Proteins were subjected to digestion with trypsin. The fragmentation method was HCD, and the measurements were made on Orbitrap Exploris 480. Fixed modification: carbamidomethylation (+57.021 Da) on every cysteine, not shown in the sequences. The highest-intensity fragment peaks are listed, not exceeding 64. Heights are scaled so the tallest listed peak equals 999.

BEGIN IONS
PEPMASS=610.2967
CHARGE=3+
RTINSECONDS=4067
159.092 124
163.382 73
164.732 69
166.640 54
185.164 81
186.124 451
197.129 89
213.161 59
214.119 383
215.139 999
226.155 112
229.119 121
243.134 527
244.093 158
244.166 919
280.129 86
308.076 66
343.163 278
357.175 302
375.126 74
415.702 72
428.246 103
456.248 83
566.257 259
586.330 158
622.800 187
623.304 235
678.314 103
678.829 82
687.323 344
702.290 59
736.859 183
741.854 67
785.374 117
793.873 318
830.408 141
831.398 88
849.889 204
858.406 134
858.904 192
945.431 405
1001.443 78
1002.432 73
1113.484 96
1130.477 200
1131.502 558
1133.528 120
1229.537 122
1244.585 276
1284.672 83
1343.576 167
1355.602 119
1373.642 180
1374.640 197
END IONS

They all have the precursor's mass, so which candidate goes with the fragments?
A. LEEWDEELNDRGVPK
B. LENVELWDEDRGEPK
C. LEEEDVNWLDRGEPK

Option B. Tally of matched b and y ions: 4 for A, 17 for B and 5 for C.

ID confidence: 0.99
Peak annotations: 215.14 is a2 | 244.17 is y2 | 1131.50 is y9 | 243.13 is b2 | 186.12 is internal-NV-CO | 945.43 is y8 | 214.12 is internal-NV | 687.32 is y11 2+ | 793.87 is y13 2+ | 357.18 is b3 | 343.16 is internal-ENV | 1244.59 is y10 | 566.26 is y9 2+ | 623.30 is y10 2+ M+1 | 849.89 is y14-NH3 2+ | 1374.64 is y11 M+1 | 858.90 is y14 2+ M+1 | 622.80 is y10 2+ | 736.86 is y12 2+ | 1373.64 is y11 | 586.33 is y5 | 244.09 is internal-EN | 830.41 is y7 | 858.41 is y14 2+ | 159.09 is imm(W) | 229.12 is internal-VE | 1355.60 is y11-H2O | 785.37 is y13-NH3 2+ | 226.16 is y2-H2O | 678.31 is y11-H2O 2+ | 1113.48 is y9-H2O | 456.25 is b4 | 415.70 is y7 2+